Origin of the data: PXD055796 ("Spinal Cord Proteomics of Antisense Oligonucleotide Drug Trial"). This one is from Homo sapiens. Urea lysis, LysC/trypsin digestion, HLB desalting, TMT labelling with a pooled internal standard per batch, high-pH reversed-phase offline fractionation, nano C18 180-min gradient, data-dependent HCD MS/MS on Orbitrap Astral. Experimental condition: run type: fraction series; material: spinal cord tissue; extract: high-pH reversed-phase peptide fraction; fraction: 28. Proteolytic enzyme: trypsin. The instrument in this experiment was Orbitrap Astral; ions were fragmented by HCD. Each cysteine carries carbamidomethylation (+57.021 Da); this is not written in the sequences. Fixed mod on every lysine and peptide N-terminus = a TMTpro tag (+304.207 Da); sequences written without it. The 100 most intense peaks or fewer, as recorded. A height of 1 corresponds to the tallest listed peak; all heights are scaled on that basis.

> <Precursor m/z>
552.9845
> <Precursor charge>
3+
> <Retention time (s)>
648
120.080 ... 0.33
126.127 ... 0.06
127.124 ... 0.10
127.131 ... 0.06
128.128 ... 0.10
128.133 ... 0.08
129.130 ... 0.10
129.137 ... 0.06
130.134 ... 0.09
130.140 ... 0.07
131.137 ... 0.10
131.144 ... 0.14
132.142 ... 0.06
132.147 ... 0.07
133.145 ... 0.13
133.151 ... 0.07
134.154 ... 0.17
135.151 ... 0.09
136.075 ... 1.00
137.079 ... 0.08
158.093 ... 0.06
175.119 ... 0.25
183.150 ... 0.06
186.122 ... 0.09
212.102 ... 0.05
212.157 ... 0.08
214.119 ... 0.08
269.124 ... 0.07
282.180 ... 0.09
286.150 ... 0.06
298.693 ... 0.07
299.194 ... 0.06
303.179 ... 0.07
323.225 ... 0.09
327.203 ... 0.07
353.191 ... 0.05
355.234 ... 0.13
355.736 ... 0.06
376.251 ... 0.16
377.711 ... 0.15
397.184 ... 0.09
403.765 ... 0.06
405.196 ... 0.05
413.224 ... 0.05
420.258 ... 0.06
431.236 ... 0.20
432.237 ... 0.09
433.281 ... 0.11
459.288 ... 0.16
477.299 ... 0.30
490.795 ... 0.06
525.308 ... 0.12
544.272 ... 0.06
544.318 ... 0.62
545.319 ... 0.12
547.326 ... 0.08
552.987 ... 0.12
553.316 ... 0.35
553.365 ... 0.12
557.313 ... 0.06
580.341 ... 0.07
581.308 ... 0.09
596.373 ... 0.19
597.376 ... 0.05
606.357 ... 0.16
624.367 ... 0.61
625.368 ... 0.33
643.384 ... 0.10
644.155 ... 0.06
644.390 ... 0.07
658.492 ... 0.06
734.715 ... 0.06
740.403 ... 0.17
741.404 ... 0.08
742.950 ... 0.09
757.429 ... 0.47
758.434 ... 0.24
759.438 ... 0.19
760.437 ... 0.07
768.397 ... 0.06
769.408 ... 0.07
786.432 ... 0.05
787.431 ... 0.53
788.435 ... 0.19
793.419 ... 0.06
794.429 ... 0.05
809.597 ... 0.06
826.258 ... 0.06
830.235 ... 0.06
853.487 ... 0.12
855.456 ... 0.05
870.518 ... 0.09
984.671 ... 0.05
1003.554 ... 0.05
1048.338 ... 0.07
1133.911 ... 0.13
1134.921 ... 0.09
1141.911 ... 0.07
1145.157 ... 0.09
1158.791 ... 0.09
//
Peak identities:
175.119: y1
303.179: y2
431.236: y3
544.318: y4
643.384: y5
757.429: y6
870.518: y7
376.251: b1
477.299: b2
624.367: b3
787.431: b4
158.093: y1-NH3
286.150: y2-NH3
413.224: y3-H2O
740.403: y6-NH3
853.487: y7-NH3
459.288: b2-H2O
606.357: b3-H2O
596.373: a3
759.438: a4
552.987: precursor+++
186.122: NV-CO internal
214.119: NV internal
327.203: LNV internal
120.080: F immonium
136.075: Y immonium
126.127: reporter ion
127.124: reporter ion
127.131: reporter ion
128.128: reporter ion
128.133: reporter ion
129.130: reporter ion
129.137: reporter ion
130.134: reporter ion
130.140: reporter ion
131.137: reporter ion
131.144: reporter ion
132.142: reporter ion
132.147: reporter ion
133.145: reporter ion
133.151: reporter ion
134.154: reporter ion
135.151: reporter ion
137.079: Y immonium isotope
432.237: y3 isotope
545.319: y4 isotope
597.376: a3 isotope
625.368: b3 isotope
644.390: y5 isotope
741.404: y6-NH3 isotope
758.434: y6 isotope
760.437: a4 isotope
788.435: b4 isotope
Sequence: ATFYLNVLQQR
Posterior probability: 99%
Alternative assignments: none
Monoisotopic mass: 1655.9320 Da; Bond coverage: 10 of 10; From protein: Coatomer subunit gamma-2 (COPG2, Q9UBF2); Location: 528-538; Neutral mass: 1655.932 Da